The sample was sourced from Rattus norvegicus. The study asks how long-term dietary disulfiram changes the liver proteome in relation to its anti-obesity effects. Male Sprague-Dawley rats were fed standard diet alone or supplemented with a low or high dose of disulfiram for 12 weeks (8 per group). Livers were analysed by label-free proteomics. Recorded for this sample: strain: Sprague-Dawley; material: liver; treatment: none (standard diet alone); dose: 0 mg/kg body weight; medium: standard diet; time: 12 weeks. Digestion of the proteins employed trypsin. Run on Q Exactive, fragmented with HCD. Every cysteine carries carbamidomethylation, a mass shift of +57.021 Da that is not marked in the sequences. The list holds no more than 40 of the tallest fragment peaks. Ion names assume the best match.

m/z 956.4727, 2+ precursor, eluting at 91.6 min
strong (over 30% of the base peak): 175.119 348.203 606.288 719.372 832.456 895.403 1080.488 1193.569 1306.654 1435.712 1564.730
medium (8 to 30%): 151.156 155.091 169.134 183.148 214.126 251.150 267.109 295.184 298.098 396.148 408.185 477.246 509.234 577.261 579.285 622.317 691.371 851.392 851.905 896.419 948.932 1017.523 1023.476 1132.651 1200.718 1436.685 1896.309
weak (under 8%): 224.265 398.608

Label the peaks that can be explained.
175.119 y1+
579.285 y4+
895.403 y7+
1023.476 y8+
1080.488 y9+
1193.569 y10+
1306.654 y11+
1435.712 y12+
1564.730 y13+
851.392 y14++
348.203 b3+
477.246 b4+
606.288 b5+
719.372 b6+
832.456 b7+
1017.523 b9+
183.148 a2+
251.150 LH internal
267.109 HE internal
396.148 HEE internal
509.234 LHEE internal

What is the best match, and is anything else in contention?
#1 PLHEELLGQGCVFQER | very strong

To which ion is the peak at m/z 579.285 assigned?
You are looking at y4+ at m/z 579.285, which corresponds to the last 4 residues (FQER), charge 1+.